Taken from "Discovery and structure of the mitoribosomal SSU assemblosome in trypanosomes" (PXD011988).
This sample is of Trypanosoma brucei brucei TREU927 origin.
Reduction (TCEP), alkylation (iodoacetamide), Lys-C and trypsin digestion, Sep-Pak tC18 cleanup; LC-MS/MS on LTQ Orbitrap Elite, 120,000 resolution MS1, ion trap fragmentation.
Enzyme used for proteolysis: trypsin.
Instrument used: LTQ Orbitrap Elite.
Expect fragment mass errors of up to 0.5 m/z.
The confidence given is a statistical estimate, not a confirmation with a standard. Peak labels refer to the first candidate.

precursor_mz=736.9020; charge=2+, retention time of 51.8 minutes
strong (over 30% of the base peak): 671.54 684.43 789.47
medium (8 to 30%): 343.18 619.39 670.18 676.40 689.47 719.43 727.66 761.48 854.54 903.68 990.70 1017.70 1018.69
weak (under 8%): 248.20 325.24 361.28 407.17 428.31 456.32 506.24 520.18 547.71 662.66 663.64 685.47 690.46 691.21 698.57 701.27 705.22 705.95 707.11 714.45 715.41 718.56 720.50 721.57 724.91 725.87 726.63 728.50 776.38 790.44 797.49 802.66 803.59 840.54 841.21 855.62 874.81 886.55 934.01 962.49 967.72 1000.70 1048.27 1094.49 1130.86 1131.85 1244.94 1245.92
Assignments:
mz,ion
684.43,y6
343.18,y6^2+
797.49,y7 +I
854.54,y8 +G
967.72,y9 +L
407.17,b3 +VC[Carbamidomethyl]F
506.24,b4 +V
619.39,b5 +L
676.40,b6 +G
789.47,b7 +I
886.55,b8 +P
761.48,a7
727.66,precursor-H2O^2+
685.47,y6 iso1
790.44,b7 iso1
855.62,y8 iso1
Best candidate: VC[Carbamidomethyl]FVLGIPPSEVR (high, 99%)
Elemental formula: C67H109N17O18S
Calculated mass: 1471.7857 Da
Precursor error: +2.5 ppm
Share of listed intensity explained: 46%
Bond coverage: 6 of 12
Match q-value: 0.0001
Protein match: Uncharacterized protein (Tb06.26G9.580, Q587C2)
Organism: Trypanosoma brucei
Precursor neutral mass: 1471.789 Da
Order taken from the database: V1-F3, P9-R13